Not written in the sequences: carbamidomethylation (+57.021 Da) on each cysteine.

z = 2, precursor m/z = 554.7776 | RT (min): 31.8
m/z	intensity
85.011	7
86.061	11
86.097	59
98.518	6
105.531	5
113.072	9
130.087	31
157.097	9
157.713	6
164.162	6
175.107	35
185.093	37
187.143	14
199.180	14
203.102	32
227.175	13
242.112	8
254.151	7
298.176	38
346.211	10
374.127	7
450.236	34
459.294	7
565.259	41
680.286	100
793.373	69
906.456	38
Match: TTLLN(+0.98)DTSSR
Confidence in the match: very high, 99%
Competing matches: none
Modified residues: deamidation on N5; Intensity explained: 78%; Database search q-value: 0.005
Explained peaks:
* 450.236 = y4
* 565.259 = y5
* 680.286 = y6
* 793.373 = y7
* 906.456 = y8
* 203.102 = b2
* 185.093 = b2-H2O
* 298.176 = b3-H2O
* 175.107 = a2
* 199.180 = LL-CO internal
* 227.175 = LL internal
* 86.097 = immonium L/I

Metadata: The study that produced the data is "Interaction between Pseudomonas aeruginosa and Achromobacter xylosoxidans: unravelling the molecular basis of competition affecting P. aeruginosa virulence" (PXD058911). Species in the dataset: Pseudomonas aeruginosa and Achromobacter xylosoxidans. The protease used was trypsin. Analysis was carried out on Q Exactive HF.